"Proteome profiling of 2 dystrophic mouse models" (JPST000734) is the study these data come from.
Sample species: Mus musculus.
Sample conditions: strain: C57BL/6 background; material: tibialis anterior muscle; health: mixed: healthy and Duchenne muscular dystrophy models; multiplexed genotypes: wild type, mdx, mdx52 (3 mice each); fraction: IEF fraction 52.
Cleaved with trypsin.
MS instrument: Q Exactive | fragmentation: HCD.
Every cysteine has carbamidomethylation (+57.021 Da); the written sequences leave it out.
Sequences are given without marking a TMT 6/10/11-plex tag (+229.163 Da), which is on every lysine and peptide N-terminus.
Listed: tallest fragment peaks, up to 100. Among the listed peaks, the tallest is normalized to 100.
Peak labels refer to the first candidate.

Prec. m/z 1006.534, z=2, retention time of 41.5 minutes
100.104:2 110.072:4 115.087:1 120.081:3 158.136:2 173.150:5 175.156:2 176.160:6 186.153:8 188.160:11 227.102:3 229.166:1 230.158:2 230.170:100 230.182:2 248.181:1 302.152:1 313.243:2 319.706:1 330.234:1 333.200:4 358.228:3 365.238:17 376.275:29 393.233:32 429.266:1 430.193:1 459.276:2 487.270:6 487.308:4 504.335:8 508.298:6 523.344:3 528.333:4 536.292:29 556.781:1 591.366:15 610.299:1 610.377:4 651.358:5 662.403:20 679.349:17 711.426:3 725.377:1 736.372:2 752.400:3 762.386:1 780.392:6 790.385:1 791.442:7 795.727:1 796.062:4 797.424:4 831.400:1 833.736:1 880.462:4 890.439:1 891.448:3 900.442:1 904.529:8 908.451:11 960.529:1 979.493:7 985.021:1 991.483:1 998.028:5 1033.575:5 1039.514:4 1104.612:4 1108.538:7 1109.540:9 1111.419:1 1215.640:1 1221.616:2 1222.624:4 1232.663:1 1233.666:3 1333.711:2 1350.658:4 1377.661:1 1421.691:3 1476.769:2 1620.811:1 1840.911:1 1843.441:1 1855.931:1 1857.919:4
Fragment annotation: 230.17 (whole tag), 365.24 (a1), 376.28 (y1), 393.23 (b1), 430.19 (int TQAE), 487.31 (y2-NH3), 504.34 (y2), 508.30 (a2), 536.29 (b2), 591.37 (y3), 651.36 (a3), 662.40 (y4), 679.35 (b3), 752.40 (a4), 762.39 (b4-H2O), 780.39 (b4), 791.44 (y5), 880.46 (a5), 890.44 (b5-H2O), 904.53 (y6), 908.45 (b5), 979.49 (b6), 998.03 (prec-NH3^2), 1033.58 (y7), 1104.61 (y8), 1108.54 (b7), 1109.54 (b7 M+1), 1215.64 (y9-NH3), 1221.62 (b8), 1232.66 (y9), 1333.71 (y10), 1350.66 (b9), 1421.69 (b10), 1476.77 (y11)
Best hit: YE[+14.0157]E[+14.0157]TQAELEASQK (fairly high)
Modified residues: methylation on E2 and methylation on E3
Elemental formula: C82[13C]8H144N18[15N]2O31
Protein: Myosin-4 (Myh4, Q5SX39)
Stretches of unproven order: none